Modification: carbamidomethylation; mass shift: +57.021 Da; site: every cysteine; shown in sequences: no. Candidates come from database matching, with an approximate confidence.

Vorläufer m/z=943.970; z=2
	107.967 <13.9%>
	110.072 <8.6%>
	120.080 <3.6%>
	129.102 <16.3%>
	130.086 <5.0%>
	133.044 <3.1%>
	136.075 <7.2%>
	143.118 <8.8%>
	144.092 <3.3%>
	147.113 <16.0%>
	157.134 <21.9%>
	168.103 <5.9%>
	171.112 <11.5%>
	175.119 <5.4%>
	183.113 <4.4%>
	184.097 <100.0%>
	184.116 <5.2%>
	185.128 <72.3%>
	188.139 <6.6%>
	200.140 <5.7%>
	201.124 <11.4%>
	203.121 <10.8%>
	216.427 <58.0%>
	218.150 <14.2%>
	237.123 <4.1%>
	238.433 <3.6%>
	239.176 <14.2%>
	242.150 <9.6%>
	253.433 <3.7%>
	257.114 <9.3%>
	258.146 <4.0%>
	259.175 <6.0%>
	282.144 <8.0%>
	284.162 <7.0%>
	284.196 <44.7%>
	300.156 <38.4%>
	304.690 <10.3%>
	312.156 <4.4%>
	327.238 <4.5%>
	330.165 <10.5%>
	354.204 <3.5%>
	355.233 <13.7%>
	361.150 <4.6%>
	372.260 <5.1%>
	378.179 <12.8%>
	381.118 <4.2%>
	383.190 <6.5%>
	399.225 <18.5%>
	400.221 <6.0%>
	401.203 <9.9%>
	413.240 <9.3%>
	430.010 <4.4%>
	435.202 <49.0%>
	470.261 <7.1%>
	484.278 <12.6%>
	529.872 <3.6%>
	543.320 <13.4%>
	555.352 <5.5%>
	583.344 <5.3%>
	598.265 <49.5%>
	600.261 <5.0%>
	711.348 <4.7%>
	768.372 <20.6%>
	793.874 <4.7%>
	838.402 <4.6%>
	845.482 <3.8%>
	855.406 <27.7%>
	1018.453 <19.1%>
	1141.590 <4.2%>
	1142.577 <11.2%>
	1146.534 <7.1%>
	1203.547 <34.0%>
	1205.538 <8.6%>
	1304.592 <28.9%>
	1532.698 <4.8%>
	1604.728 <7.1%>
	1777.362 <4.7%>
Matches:
1. LAVAK(succ)TGQYSGIYGCAK (prob. 99%)
Intensity explained: 59%; From protein: Mitochondrial adenyl nucleotide antiporter SLC25A24 (Slc25a24, Q8BMD8); Residues: 314-330; Species: Mus musculus; Precursor neutral mass: 1885.925 Da
Annotation: 147.113 -> y1, 218.150 -> y2, 378.179 -> y3, 435.202 -> y4, 598.265 -> y5, 711.348 -> y6, 768.372 -> y7, 855.406 -> y8, 1146.534 -> y10, 1203.547 -> y11, 1304.592 -> y12, 1532.698 -> y13, 185.128 -> b2, 284.196 -> b3, 355.233 -> b4, 583.344 -> b5, 129.102 -> y1-H2O, 130.086 -> y1-NH3, 200.140 -> y2-H2O, 201.124 -> y2-NH3, 361.150 -> y3-NH3, 157.134 -> a2, 327.238 -> a4, 555.352 -> a5, 143.118 -> AV-CO internal, 171.112 -> AV internal, 242.150 -> AVA internal, 258.146 -> SGI internal, 300.156 -> AK(succ) internal, 312.156 -> K(succ)T-H2O internal, 330.165 -> K(succ)T internal, 383.190 -> AK(succ)T-H2O internal, 399.225 -> VAK(succ) internal, 401.203 -> AK(succ)T internal, 470.261 -> AVAK(succ) internal, 133.044 -> C(cam) immonium, 136.075 -> Y immonium

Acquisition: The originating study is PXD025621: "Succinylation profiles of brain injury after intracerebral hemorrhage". Sample from Mus musculus. Sample conditions: strain: C57BL/6; material: brain tissue; treatment: sham (saline injection); time: 3 days after surgery; extract: succinyllysine-enriched peptides. The digestion used trypsin. The mass spectrometer used was Q Exactive HF, with HCD as the fragmentation method.